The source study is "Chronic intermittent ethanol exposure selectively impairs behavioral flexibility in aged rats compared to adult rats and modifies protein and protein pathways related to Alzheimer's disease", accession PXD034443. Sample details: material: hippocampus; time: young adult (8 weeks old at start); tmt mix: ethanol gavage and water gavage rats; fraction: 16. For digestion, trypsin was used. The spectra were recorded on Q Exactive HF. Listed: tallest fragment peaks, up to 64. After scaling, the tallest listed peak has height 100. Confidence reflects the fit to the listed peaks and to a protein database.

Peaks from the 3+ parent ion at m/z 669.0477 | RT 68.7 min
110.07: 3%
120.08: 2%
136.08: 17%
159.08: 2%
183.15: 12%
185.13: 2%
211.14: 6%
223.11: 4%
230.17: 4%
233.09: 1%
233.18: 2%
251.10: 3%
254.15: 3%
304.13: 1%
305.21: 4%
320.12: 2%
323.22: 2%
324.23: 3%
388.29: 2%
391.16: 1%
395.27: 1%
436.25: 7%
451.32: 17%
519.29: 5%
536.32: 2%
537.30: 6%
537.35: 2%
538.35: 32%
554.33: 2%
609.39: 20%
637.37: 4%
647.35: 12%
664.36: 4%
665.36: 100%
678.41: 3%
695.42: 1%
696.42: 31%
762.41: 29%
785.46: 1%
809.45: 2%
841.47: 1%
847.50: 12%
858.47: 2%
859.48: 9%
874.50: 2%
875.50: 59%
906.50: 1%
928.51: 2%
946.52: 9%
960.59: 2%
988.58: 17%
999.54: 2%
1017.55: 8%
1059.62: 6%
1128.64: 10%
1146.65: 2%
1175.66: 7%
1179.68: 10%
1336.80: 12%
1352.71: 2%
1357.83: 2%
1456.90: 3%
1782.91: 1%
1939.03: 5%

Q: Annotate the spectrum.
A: y_1 +K(+304.21) at 451.32; y_2 +S at 538.35; y_3 +A at 609.39; y_4 +S at 696.42; y_5 +Y at 859.48; y_6 +S at 946.52; y_7 +A at 1017.55; b_1 +(+304.21)-M at 436.25; b_2 +T at 537.30; b_3 +Q at 665.36; b_4 +P at 762.41; b_5 +L at 875.50; b_6 +I at 988.58; b_7 +A at 1059.62; b_8 +S at 1146.65; y_4-H2O at 678.41; y_5-H2O at 841.47; y_6-H2O at 928.51; y_7-H2O at 999.54; b_2-H2O at 519.29; b_3-H2O at 647.35; b_5-NH3 at 858.47; b_8-H2O at 1128.64; a_3 at 637.37; a_5 at 847.50; a_6 at 960.59; internal-AS at 159.08; internal-PL-CO at 183.15; internal-IA at 185.13; internal-PL at 211.14; internal-SY-CO at 223.11; internal-SY-H2O at 233.09; internal-SY at 251.10; internal-PLI at 324.23; internal-PLIA at 395.27; immonium Y at 136.08; cleaved tag at 305.21

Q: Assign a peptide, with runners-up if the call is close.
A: {"(+304.21)-MTQPLIASYSASK(+304.21)": "99%"}

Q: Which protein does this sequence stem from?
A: 11-beta-hydroxysteroid dehydrogenase 1 (Hsd11b1, P16232), residues 171 to 183; the same sequence is also encoded elsewhere (other genes: 1).

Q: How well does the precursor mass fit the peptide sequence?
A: +0.1 ppm, based on a calculated m/z of 669.0476.